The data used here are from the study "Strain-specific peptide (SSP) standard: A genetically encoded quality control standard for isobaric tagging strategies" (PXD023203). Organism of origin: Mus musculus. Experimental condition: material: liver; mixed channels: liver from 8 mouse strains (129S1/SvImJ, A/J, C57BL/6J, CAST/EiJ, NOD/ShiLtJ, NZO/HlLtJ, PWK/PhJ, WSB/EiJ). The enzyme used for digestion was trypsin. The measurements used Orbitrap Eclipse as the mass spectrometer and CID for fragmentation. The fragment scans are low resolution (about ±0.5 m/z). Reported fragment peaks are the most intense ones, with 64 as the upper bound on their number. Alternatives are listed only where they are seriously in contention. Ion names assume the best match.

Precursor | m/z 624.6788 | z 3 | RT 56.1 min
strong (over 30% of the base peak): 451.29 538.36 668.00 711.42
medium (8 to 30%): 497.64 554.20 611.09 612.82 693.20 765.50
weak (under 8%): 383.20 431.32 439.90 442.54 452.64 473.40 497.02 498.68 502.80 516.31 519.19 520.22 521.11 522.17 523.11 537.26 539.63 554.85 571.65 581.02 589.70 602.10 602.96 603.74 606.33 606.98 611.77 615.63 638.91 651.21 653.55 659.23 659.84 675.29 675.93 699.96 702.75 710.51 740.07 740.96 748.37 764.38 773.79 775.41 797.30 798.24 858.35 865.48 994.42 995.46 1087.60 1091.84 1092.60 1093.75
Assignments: y1 = 451.29, b7^2+ = 497.64, y2 = 538.36, b8^2+ = 554.20, b9^2+ = 611.09, b10^2+ = 668.00, b11^2+ = 711.42, y4 = 765.50, b6 = 865.48, b7 = 994.42, b7 iso1 = 995.46
Ranked matches:
- [+304.2071]-GGTSEEEINLSK[+304.2071] (confidence 99%)
Elemental formula: C67[13C]14H136N16[15N]4O29 | Calculated monoisotopic mass: 1871.0133 Da | Error: +0.7 ppm | Matched intensity: 61% | Cleavages seen: 6 of 11 | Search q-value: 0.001 | From protein: Carboxylesterase 1E (Ces1e, Q64176)